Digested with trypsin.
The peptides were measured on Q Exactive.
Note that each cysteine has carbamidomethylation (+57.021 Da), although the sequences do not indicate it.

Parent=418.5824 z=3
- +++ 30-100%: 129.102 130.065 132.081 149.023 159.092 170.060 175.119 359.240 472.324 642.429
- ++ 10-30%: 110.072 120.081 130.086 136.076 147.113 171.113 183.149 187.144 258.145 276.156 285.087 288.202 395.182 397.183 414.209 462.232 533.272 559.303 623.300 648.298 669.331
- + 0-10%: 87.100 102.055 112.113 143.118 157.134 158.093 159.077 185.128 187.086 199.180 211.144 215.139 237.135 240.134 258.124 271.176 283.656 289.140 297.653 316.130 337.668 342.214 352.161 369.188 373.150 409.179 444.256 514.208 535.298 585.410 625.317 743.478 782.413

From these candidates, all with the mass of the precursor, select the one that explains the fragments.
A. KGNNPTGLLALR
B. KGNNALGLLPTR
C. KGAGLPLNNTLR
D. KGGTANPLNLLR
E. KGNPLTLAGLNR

KGNNPTGLLALR, candidate A. Totals of matched b and y ions: 10 for A, 2 for B, 2 for C, 2 for D and 1 for E.

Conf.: 0.99
Peaks accounted for:
- y1-NH3, 158.093
- y1, 175.119
- y2-NH3, 271.176
- y2, 288.202
- b6-H2O(2+), 297.653
- y3-NH3, 342.214
- y3, 359.240
- b4-NH3, 397.183
- b4, 414.209
- y4, 472.324
- y5, 585.410
- y6, 642.429
- b7, 669.331
- y7, 743.478
- b8, 782.413